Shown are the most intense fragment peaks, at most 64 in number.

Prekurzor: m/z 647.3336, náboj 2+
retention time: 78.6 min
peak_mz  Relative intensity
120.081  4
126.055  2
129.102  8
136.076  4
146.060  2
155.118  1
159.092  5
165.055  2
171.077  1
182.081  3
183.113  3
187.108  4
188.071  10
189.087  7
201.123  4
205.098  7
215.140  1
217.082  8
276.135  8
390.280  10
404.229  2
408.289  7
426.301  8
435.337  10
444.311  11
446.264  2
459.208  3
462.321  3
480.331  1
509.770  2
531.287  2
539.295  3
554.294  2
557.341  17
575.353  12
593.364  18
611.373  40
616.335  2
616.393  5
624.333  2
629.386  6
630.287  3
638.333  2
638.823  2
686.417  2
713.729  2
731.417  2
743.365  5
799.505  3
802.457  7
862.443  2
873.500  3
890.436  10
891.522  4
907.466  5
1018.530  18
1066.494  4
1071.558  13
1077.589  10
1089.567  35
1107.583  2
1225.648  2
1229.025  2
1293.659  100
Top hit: SEADARIFKAW (near certain)
Modifications: none
Chemical formula: C59H88N16O17
Calculated mass: 1292.6513 Da
Bond coverage: 7 of 10
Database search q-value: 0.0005
Species: Homo sapiens
Residues whose order the peaks leave open: S1-E2, A3-D4, A5-R6
Peak annotations: 120.08 = immonium F; 159.09 = immonium W; 189.09 = a2+; 205.10 = y1+; 217.08 = b2+; 276.14 = y2+; 404.23 = y3+; 446.26 = y7++; 509.77 = b9++; 539.30 = y9++; 630.29 = b6+; 638.33 = parent-H2O++; 638.82 = parent-NH3++; 743.37 = b7+; 862.44 = a8+; 890.44 = b8+; 891.52 = y7+; 1018.53 = b9+; 1071.56 = b10-H2O+; 1077.59 = y9+; 1089.57 = b10+; 1293.66 = parent+

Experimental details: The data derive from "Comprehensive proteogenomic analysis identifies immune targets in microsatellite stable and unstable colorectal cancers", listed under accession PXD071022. Material from Homo sapiens was analysed. Recorded for this sample: material: primary tumor tissue (large intestine); clinical group: colorectal adenocarcinoma; extract: HLA class I peptides (W6/32 immunoprecipitation). Measurement was carried out with no protease digestion. The experiment used Orbitrap Ascend as its mass spectrometer.